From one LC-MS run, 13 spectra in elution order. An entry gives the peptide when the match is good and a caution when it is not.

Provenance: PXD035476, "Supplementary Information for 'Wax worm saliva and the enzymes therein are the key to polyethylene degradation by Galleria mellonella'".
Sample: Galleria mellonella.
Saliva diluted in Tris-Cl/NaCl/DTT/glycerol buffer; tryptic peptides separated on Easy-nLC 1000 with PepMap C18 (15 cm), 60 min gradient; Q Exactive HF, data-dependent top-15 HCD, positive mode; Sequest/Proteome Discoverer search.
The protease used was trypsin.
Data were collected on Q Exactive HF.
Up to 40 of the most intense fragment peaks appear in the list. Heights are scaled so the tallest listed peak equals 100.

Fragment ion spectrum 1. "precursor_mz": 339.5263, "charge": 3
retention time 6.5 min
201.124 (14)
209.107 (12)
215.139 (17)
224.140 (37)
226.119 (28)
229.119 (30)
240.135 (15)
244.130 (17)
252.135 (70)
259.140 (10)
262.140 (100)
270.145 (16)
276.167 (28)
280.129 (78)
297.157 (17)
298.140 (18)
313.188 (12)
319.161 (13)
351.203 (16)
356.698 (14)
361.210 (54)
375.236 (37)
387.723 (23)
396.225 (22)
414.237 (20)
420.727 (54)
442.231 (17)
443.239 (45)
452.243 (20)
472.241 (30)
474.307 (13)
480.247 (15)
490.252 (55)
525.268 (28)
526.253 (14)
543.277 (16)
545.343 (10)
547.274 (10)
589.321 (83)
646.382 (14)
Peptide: IEK[Carbamidomethyl]VEVDK
Probability: 70%
Marked peaks:
262.140: y_2
361.210: y_3
490.252: y_4
589.321: y_5
387.723: y_6²⁺
452.243: y_7²⁺
244.130: y_2-H2O
472.241: y_4-H2O
443.239: y_7-H2O²⁺
215.139: a_2
396.225: int EK[Carbamidomethyl]V-H2O
414.237: int EK[Carbamidomethyl]V
543.277: int EK[Carbamidomethyl]VE

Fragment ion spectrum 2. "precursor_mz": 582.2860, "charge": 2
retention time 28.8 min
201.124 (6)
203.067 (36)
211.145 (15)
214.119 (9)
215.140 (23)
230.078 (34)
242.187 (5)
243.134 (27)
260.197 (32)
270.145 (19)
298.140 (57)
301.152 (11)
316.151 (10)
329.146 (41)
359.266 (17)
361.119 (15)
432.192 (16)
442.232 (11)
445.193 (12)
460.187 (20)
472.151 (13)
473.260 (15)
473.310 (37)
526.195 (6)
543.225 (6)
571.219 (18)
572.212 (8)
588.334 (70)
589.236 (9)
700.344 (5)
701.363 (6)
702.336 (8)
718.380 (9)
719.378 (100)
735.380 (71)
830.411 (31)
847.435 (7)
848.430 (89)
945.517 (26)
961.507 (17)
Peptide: DSLEMN[Deamidated]NVIK
Probability: 90%
Alternatives: DSLEMNN[Deamidated]VIK - 5%
Intensity explained: 63%
Marked peaks under the best match:
260.197: y_2
359.266: y_3
473.310: y_4
588.334: y_5
719.378: y_6
961.507: y_8
203.067: b_2
316.151: b_3
445.193: b_4
242.187: y_2-H2O
830.411: y_7-H2O
298.140: b_3-H2O
201.124: int SL
214.119: int NV
215.140: int LE-CO
230.078: int N[Deamidated]N
243.134: int LE
329.146: int N[Deamidated]NV
361.119: int MN[Deamidated]N
442.232: int N[Deamidated]NVI
460.187: int MN[Deamidated]NV

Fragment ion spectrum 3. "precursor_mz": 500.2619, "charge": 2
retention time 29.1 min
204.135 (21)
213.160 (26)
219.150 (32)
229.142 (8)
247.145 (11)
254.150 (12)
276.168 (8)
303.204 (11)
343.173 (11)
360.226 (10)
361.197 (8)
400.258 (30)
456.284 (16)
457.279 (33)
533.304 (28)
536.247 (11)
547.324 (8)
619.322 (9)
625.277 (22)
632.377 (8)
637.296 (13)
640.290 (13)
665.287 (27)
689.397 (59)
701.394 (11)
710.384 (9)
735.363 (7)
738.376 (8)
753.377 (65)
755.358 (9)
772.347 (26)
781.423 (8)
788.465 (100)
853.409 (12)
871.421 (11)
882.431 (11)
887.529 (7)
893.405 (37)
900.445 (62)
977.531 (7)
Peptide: VFLNIEDK plus a sodium ion in place of a proton (+21.982 Da), site not determined
Probability: 90%
Marked peaks:
640.290: y_5
753.377: y_6
900.445: y_7
247.145: b_2
360.226: b_3
738.376: b_6
853.409: b_7
735.363: y_6-H2O
882.431: y_7-H2O
219.150: a_2
710.384: a_6

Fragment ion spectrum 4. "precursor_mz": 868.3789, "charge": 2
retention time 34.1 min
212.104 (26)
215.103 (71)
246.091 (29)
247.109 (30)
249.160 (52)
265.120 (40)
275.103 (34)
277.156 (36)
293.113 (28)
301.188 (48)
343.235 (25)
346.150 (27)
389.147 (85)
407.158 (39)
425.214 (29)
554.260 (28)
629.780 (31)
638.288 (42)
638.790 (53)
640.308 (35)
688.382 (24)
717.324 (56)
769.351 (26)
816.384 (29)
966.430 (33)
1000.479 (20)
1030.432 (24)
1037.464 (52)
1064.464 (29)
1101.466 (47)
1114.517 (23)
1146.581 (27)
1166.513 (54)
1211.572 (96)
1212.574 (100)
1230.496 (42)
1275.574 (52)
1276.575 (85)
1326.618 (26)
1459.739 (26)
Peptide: DVMNPNTM[Oxidation]VYESYR with an M+1 precursor
Probability: 95%
Intensity explained: 45%
Marked peaks:
425.214: y_3
554.260: y_4
717.324: y_5
816.384: y_6
1064.464: y_8
1275.574: y_10
638.288: y_10²⁺
215.103: b_2
1000.479: y_8-CH4SO
1114.517: y_9-CH4SO
1211.572: y_10-CH4SO
629.780: y_10-NH3²⁺
638.790: y_10²⁺ isotope
1212.574: y_10-CH4SO isotope
1276.575: y_10 isotope

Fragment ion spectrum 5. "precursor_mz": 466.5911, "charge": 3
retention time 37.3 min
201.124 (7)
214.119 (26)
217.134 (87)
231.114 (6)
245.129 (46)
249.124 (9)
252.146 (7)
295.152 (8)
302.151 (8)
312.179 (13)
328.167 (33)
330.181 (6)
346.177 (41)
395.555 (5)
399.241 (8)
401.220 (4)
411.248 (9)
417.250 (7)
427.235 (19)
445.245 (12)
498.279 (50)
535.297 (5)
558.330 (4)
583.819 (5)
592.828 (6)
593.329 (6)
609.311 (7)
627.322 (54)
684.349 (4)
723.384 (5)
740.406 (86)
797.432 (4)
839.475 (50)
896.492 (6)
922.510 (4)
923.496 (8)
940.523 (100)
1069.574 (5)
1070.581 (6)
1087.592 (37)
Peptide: no peptide assigned

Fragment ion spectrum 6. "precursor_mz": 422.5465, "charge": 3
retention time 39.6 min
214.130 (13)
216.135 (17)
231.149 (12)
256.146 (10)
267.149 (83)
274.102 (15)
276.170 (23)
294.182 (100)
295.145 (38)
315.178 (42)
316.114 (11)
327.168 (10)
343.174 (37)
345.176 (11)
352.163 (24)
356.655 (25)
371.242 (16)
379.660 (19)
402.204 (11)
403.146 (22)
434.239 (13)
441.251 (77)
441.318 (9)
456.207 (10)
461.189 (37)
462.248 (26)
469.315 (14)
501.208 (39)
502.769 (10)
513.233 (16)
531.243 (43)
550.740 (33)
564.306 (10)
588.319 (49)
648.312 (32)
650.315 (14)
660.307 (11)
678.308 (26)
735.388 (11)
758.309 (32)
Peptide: KSEE[Carbamidomethyl]FFFFK
Probability: 60%
Alternatives: KSE[Carbamidomethyl]EFFFFK - 5%
Marked peaks under the best match:
294.182: y_2
441.251: y_3
588.319: y_4
735.388: y_5
216.135: b_2
345.176: b_3
531.243: b_4
678.308: b_5
276.170: y_2-H2O
327.168: b_3-H2O
513.233: b_4-H2O
660.307: b_5-H2O
650.315: a_5
403.146: int SEE[Carbamidomethyl]

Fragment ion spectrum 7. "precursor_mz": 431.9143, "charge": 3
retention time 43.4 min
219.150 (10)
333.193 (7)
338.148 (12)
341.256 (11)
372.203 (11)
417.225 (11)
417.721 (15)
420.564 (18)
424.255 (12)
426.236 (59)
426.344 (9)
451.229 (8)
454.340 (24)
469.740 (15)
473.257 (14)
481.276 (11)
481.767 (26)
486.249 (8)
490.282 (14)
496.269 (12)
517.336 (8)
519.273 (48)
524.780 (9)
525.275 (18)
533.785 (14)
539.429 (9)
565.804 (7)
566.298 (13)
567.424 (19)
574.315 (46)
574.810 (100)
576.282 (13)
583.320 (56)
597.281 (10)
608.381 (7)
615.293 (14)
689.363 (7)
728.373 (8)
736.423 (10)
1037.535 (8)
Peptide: KVLLLLENWK and a calcium ion in place of two protons (+37.947 Da), position not fixed by the fragments
Probability: 90%
Marked peaks:
333.193: y_2
533.785: y_8²⁺
583.320: y_9²⁺
341.256: b_3
454.340: b_4
567.424: b_5
424.255: b_7²⁺
481.276: b_8²⁺
574.315: b_9²⁺
524.780: y_8-H2O²⁺
525.275: y_8-NH3²⁺
574.810: y_9-NH3²⁺
565.804: b_9-NH3²⁺
426.344: a_4
539.429: a_5
426.236: parent-NH3³⁺

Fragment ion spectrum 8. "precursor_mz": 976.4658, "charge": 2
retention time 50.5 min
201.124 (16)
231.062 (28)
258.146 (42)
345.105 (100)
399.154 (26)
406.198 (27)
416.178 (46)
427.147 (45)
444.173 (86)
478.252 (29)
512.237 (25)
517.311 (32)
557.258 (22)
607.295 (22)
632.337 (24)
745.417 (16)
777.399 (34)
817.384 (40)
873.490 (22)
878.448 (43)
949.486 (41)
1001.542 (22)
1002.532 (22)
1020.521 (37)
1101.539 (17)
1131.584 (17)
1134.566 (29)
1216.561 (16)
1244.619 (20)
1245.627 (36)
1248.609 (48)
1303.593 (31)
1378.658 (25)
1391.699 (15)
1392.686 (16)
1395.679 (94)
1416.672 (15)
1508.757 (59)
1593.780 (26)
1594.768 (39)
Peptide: N[Deamidated]DNVIFNNAATGLETTEK
Probability: 90%
Alternatives: NDN[Deamidated]VIFNNAATGLETTEK - 5%
Intensity explained: 61%
Marked peaks under the best match:
478.252: y_4
607.295: y_5
777.399: y_7
878.448: y_8
949.486: y_9
1020.521: y_10
1134.566: y_11
1248.609: y_12
1395.679: y_13
1508.757: y_14
231.062: b_2
345.105: b_3
444.173: b_4
557.258: b_5
258.146: y_2-H2O
1378.658: y_13-NH3
427.147: b_4-NH3
416.178: a_4

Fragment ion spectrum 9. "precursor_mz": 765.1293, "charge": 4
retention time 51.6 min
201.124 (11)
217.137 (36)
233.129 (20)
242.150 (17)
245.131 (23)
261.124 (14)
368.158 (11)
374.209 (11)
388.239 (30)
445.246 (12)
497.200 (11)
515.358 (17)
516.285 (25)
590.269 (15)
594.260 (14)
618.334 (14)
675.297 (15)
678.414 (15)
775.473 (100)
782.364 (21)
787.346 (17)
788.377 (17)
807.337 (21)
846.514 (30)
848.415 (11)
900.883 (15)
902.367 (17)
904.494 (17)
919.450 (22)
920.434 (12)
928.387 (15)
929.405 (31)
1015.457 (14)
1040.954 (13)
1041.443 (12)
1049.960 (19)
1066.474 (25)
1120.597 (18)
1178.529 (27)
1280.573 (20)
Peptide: MLPHDAHAIGNHEFDDGPSGLAPYLAALK
Probability: 90%
Intensity explained: 56%
Marked peaks:
515.358: y_5
678.414: y_6
775.473: y_7
388.239: y_7²⁺
846.514: y_8
245.131: b_2
594.260: b_5
900.883: b_16²⁺
929.405: b_17²⁺
1049.960: b_20²⁺
1040.954: b_20-H2O²⁺
1041.443: b_20-NH3²⁺
217.137: a_2
233.129: int PY-CO
242.150: int AIG
261.124: int PY
374.209: int PYL
445.246: int LAPY
516.285: int PYLAA

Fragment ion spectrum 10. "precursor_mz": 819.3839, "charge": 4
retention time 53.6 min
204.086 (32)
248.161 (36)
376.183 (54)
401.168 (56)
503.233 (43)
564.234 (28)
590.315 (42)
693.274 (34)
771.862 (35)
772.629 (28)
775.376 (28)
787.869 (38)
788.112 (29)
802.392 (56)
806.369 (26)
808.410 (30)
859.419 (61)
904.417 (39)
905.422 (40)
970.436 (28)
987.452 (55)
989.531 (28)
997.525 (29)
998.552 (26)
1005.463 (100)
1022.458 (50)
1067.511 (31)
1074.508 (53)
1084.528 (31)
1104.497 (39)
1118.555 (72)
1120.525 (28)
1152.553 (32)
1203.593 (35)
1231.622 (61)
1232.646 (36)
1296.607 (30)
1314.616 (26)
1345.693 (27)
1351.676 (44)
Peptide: FDRQEVETILPSTDYEFESQGPDTINDK with an M+1 precursor
Probability: 90%
Intensity explained: 51%
Marked peaks:
376.183: y_3
590.315: y_5
802.392: y_7
859.419: y_8
1074.508: y_10
775.376: b_6
904.417: b_7
1005.463: b_8
503.233: b_8²⁺
1118.555: b_9
1231.622: b_10
987.452: b_8-H2O
401.168: int PSTD
564.234: int PSTDY
693.274: int PSTDYE
905.422: b_7 isotope

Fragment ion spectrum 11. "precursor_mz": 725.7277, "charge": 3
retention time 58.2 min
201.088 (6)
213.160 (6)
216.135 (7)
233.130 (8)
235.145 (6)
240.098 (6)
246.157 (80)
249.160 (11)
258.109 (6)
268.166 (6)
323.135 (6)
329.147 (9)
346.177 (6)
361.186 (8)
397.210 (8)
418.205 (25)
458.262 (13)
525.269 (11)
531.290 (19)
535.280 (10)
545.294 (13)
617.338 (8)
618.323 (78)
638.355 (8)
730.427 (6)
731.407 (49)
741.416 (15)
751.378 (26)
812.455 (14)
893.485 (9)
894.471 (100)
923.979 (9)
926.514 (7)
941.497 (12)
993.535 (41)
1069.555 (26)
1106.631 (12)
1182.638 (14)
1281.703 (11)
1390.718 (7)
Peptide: SKELSPVAEQLVYLSLGN[Deamidated]AR
Probability: 99%
Intensity explained: 85%
Marked peaks:
246.157: y_2
361.186: y_3
418.205: y_4
531.290: y_5
618.323: y_6
731.407: y_7
894.471: y_8
993.535: y_9
1106.631: y_10
216.135: b_2
458.262: b_4
545.294: b_5
741.416: b_7
812.455: b_8
941.497: b_9
1069.555: b_10
535.280: b_10²⁺
1182.638: b_11
1281.703: b_12
201.088: int AE
213.160: int LV
240.098: int EQ-H2O
258.109: int EQ
268.166: int PVA
329.147: int AEQ
397.210: int PVAE
525.269: int PVAEQ
638.355: int PVAEQL

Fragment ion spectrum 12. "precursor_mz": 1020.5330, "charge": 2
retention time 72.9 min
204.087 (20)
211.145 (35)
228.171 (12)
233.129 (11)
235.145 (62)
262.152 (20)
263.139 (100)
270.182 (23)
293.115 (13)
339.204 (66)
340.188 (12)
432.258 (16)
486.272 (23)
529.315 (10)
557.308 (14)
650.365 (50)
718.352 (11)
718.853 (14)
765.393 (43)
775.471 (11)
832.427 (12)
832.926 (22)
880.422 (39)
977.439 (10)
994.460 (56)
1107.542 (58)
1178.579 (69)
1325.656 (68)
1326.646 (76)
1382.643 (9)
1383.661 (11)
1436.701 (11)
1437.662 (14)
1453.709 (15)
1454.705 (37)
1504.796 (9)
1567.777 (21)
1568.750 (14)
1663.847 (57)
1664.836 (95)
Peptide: VYIPLQ[Deamidated]FALNDDFAAVSR
Probability: 80%
Alternatives: VYIPLQFALNDDFAAVSR with an M+1 precursor - 15%
Marked peaks under the best match:
262.152: y_2
432.258: y_4
650.365: y_6
765.393: y_7
880.422: y_8
994.460: y_9
1107.542: y_10
1178.579: y_11
1325.656: y_12
1454.705: y_13
1567.777: y_14
1664.836: y_15
832.926: y_15²⁺
263.139: b_2
486.272: y_5-NH3
977.439: y_9-NH3
1436.701: y_13-H2O
1437.662: y_13-NH3
718.853: y_13-H2O²⁺
235.145: a_2
211.145: int IP
340.188: int PLQ[Deamidated]

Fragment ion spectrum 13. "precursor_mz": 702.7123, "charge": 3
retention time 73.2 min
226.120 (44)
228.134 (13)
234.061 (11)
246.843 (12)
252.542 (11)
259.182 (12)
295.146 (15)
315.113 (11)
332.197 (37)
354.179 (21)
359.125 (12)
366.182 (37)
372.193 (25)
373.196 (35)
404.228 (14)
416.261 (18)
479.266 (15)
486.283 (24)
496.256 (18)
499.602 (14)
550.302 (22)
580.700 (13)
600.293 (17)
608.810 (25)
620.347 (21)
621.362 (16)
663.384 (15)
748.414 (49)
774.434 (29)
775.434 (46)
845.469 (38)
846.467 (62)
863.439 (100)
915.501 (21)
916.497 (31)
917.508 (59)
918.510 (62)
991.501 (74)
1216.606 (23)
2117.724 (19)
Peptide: AIFFALLNPQQN[Deamidated]GAGFAGIR
Probability: 99%
Intensity explained: 43%
Marked peaks:
416.261: y_4
620.347: y_6
748.414: y_8
863.439: y_9
991.501: y_10
496.256: y_10²⁺
1216.606: y_12
608.810: y_12²⁺
332.197: b_3
479.266: b_4
550.302: b_5
663.384: b_6
600.293: y_12-NH3²⁺
354.179: int PQQ
366.182: int FFA